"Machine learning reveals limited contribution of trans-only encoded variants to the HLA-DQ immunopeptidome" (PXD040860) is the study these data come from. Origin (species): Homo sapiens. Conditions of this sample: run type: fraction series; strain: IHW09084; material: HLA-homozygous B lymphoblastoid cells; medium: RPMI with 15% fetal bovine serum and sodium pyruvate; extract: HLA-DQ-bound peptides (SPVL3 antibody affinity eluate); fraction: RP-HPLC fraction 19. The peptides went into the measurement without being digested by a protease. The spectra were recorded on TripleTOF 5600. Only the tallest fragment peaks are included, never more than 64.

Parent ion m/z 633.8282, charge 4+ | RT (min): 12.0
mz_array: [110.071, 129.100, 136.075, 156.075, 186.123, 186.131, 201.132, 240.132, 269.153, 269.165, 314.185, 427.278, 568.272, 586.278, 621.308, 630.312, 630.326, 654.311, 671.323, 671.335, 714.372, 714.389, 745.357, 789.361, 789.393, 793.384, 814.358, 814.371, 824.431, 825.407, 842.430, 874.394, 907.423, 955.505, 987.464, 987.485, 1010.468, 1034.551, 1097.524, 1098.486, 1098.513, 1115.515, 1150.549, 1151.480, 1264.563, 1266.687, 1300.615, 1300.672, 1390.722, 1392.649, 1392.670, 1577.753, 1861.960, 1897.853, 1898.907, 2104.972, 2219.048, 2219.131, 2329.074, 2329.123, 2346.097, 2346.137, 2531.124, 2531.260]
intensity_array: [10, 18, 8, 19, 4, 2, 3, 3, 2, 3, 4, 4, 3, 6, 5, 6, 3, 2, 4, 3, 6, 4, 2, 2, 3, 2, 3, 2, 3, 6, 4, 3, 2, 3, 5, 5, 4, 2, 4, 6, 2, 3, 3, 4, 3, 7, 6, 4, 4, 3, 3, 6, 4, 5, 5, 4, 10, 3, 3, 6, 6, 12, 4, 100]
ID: GKQLEDGRTLSDYNIQKESTLH (confidence 90%)
Modified residues: none | Chemical formula: C107H174N32O39 | Monoisotopic mass: 2531.2616 Da | Precursor error: +8.7 ppm | Cleavages seen: 10 of 21 | Neutral mass: 2531.284 Da | Order not fixed by the main ion series: G1-K2, L4-D6, G7-D12, Y13-N14, E18-T20
Explained peaks: 110.071 immonium H, 136.075 immonium Y, 156.075 y1, 186.123 b2, 269.165 y2, 314.185 b3, 568.272 y5-H2O, 586.278 y5, 621.308 y16+++, 654.311 b6-NH3, 671.335 b6, 714.372 y6, 789.393 b14++, 824.431 y7-H2O, 825.407 y7-NH3, 842.430 y7, 955.505 y8, 1300.672 b12, 1577.753 b14, 1861.960 y16, 2219.131 y19, 2329.123 y20-H2O